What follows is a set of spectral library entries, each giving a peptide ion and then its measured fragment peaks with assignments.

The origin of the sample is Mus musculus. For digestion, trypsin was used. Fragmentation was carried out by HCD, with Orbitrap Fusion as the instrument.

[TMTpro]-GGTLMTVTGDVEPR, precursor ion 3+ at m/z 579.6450
(102.055 5) = imm. E, (104.053 25) = imm. M, (110.072 8), (112.087 3) = imm. R-NH3, (120.081 5),
(136.076 8), (140.082 2), (143.118 2), (155.082 3), (155.118 3),
(158.093 6) = y(1)-NH3, (159.077 3) = int(GT), (173.129 13) = int(TV-CO), (173.500 22), (175.119 17) = y(1),
(183.113 3) = int(TV-H2O), (200.140 6), (201.124 9) = int(TV), (215.085 16), (228.135 4),
(230.171 6), (251.115 6), (255.146 23) = y(2)-NH3, (259.104 3), (272.172 67) = y(2),
(274.104 6) = int(TGD), (286.159 3), (297.649 3), (302.172 3) = int(TVT), (305.216 9) = intact tag,
(308.193 5), (321.156 3), (323.227 7), (328.170 4), (362.236 3) = b(1),
(382.720 3), (388.289 5), (401.215 6) = y(3), (419.259 7) = b(2), (424.239 11),
(425.806 4), (433.244 7), (451.322 25), (459.775 9), (465.247 10),
(476.281 4), (489.834 5), (492.312 8) = a(3), (500.284 41) = y(4), (502.297 17) = b(3)-H2O,
(519.306 6), (520.307 60) = b(3), (522.360 11), (554.357 4), (561.372 3),
(562.354 6), (564.404 4), (589.363 4), (594.290 5), (605.396 14) = a(4),
(615.312 12) = y(5), (615.379 10) = b(4)-H2O, (618.880 3), (632.389 11), (633.391 100) = b(4),
(635.444 3), (651.312 25), (656.316 7), (672.333 45) = y(6), (719.403 3),
(719.908 16), (729.353 4), (738.399 3), (743.349 18), (744.352 18),
(763.429 5), (764.431 32) = b(5), (765.399 5), (773.298 3), (773.380 82) = y(7),
(773.447 3), (776.448 3), (821.457 5), (840.972 4), (846.467 3),
(847.469 35) = b(6)-H2O, (856.434 4), (857.436 4), (865.480 15) = b(6), (872.449 19) = y(8),
(878.441 5), (879.442 8), (886.530 3), (929.464 3), (954.454 3),
(970.479 5), (971.479 8), (973.497 20) = y(9), (1086.528 3) = y(10)-H2O, (1104.531 3) = y(10)
Estimated probability: 99%

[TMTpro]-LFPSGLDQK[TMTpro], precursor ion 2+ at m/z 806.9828
(101.071 5) = imm. Q, (102.737 3), (104.155 3), (109.665 4), (109.763 3),
(110.072 4), (114.141 3), (114.474 4), (117.130 3), (120.080 5) = imm. F,
(136.076 25), (150.210 4), (153.499 4), (153.515 4), (168.360 4),
(172.072 9), (173.499 70), (190.753 4), (195.112 5), (212.103 5),
(230.171 29), (232.177 8), (233.181 11), (240.099 7), (243.109 6),
(249.909 5), (268.077 5), (305.215 30) = intact tag, (354.143 7), (362.084 5),
(388.290 11), (390.305 33) = a(1), (405.276 5), (417.295 7), (418.300 100) = b(1),
(431.744 11), (433.275 24), (440.748 10), (451.322 62) = y(1), (470.227 7) = int(PSGLD),
(476.789 6), (476.835 8), (476.878 7), (476.914 6), (537.375 21) = a(2),
(562.353 11) = y(2)-NH3, (564.406 31), (565.370 67) = b(2), (579.380 30) = y(2), (580.342 19),
(598.335 7) = y(8)²⁺, (651.382 24), (693.451 22), (694.402 10) = y(3), (715.364 6),
(779.440 27), (798.479 6), (862.475 18), (864.517 8) = y(5), (877.564 8),
(880.489 26), (887.462 8), (894.481 8), (952.548 7), (1025.542 7),
(1034.590 11) = b(7), (1043.549 10), (1048.599 57) = y(7), (1114.589 11), (1163.654 8),
(1178.661 7), (1195.668 16) = y(8), (1196.670 21) = y(8) 13C, (1309.757 7), (1451.825 15),
(1452.824 27), (1453.824 28), (1455.831 14), (1456.833 18), (1457.832 20)
Estimated probability: 99%

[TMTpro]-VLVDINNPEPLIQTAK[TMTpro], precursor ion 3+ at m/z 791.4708
(120.081 6), (136.076 4), (149.538 3), (149.547 7), (149.557 12),
(149.567 15), (149.578 8), (149.587 4), (149.597 3), (159.092 5),
(173.499 4), (183.113 3), (183.149 30) = int(PL-CO), (195.077 6), (199.108 9) = int(PE-CO),
(201.124 7) = int(DI-CO), (211.144 44) = int(PL), (212.067 3), (212.103 6) = int(NP), (213.088 4),
(227.103 27) = int(PE), (228.135 5) = int(IN), (229.095 3) = int(NN), (229.118 4) = int(DI), (230.170 11),
(233.180 3), (242.150 6) = int(IQ), (305.216 13) = intact tag, (307.092 6), (324.120 3),
(324.156 10) = int(PEP), (324.229 11) = int(PLI), (325.152 4), (341.147 3) = int(NPE), (367.232 4) = y(4)-H2O²⁺,
(376.289 5) = a(1), (388.290 6), (403.282 3), (404.284 32) = b(1), (409.248 3),
(415.257 3), (418.301 4), (422.778 6), (423.773 4) = y(5)-H2O²⁺, (437.241 5) = int(PEPL),
(450.319 7), (451.322 56) = y(1), (452.288 11) = int(PLIQ), (479.306 4), (514.309 3),
(516.367 4), (517.369 38) = b(2), (522.359 36) = y(2), (528.308 8), (536.821 15),
(537.847 11) = y(7)²⁺, (548.378 3), (550.391 8), (562.839 3), (585.347 7),
(605.394 4) = y(3)-H2O, (615.432 5), (616.437 32) = b(3), (620.361 5), (621.361 14),
(622.400 3), (623.406 47) = y(3), (627.360 3), (632.840 3), (641.356 18),
(677.381 12), (678.383 50) = int(PEPLIQ), (678.450 3), (689.883 4), (714.417 3),
(730.463 6), (731.464 100) = b(4), (733.452 12) = y(4)-H2O, (734.438 22) = y(4)-NH3, (751.465 47) = y(4),
(759.394 4), (763.473 44), (775.868 3), (844.548 32) = b(5), (864.550 20) = y(5),
(940.583 3) = b(6)-H2O, (957.605 4), (958.590 31) = b(6), (977.627 4) = y(6), (1027.612 4),
(1044.641 6) = a(7), (1055.608 16) = b(7)-NH3, (1056.678 3) = y(7)-H2O, (1071.629 4), (1072.633 50) = b(7),
(1074.686 44) = y(7), (1253.703 3), (1281.700 8) = b(9)-NH3, (1298.731 14) = b(9), (1300.777 4) = y(9)
Estimated probability: 99%